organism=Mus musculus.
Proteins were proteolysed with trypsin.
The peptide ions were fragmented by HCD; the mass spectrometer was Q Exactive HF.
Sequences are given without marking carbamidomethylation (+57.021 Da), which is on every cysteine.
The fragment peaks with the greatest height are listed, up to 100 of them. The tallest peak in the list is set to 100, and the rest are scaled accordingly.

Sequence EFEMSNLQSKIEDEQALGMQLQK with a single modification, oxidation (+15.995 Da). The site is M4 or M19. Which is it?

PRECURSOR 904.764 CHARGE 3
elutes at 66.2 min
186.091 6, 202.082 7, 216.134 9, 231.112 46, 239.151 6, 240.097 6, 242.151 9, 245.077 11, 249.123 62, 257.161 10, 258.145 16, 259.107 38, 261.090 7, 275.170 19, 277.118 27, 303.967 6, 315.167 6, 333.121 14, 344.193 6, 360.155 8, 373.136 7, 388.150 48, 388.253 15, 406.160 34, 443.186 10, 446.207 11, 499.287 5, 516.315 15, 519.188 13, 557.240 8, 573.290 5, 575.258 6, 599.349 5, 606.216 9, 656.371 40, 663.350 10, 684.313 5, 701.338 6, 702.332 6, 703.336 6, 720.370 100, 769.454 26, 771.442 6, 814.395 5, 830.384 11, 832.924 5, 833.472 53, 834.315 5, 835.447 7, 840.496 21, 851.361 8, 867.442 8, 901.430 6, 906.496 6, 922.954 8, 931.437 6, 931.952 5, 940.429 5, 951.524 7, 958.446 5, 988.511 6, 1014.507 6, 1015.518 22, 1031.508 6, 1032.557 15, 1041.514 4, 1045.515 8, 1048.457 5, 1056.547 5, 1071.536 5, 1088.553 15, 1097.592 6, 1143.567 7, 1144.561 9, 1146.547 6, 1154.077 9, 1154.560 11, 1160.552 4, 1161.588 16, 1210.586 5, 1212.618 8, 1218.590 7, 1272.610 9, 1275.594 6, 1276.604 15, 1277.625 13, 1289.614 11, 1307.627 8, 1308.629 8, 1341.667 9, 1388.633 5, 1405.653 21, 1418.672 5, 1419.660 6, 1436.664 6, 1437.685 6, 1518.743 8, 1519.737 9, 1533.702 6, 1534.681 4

M19 accounts for y6+ at 720.370, y10+ at 1161.588 and y12+ at 1405.653, which M4 cannot do. M19 bears the modification, and the peptide is EFEMSNLQSKIEDEQALGM[Oxidation]QLQK.

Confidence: 0.99
Labelled peaks: 202.08: internal SN, 216.13: internal SK, 242.15: internal LQ, 245.08: internal ED, 249.12: a2+, 257.16: y2-H2O+, 258.15: y2-NH3+, 259.11: b2-H2O+, 261.09: internal EM, 275.17: y2+, 277.12: b2+, 315.17: internal SNL, 333.12: internal MSN, 344.19: internal QSK, 373.14: internal DEQ, 388.15: b3-H2O+, 388.25: y3+, 406.16: b3+, 446.21: internal MSNL, 499.29: y4-NH3+, 516.32: y4+, 519.19: b4-H2O+, 599.35: y5-CH4SO+, 606.22: b5-H2O+, 656.37: y6-CH4SO+, 663.35: y5+, 703.34: y12++, 720.37: y6+, 769.45: y7-CH4SO+, 840.50: y8-CH4SO+, 851.36: b7+, 867.44: y15++, 922.95: y16-NH3++, 940.43: b16++, 1015.52: y9-NH3+, 1032.56: y9+, 1048.46: b9-H2O+, 1056.55: y19-CH4SO++, 1088.55: y19++, 1097.59: y10-CH4SO+, 1143.57: y10-H2O+, 1144.56: y10-NH3+, 1154.08: y20++, 1161.59: y10+, 1212.62: y11-CH4SO+, 1218.59: y21++, 1276.60: y11+, 1289.61: b11-H2O+, 1307.63: b11+, 1308.63: b11+ iso1, 1341.67: y12-CH4SO+, 1388.63: y12-NH3+, 1405.65: y12+, 1418.67: b12-H2O+, 1419.66: b12-NH3+, 1436.66: b12+, 1518.74: y13+, 1519.74: y13+ iso1, 1533.70: b13-H2O+, 1534.68: b13-NH3+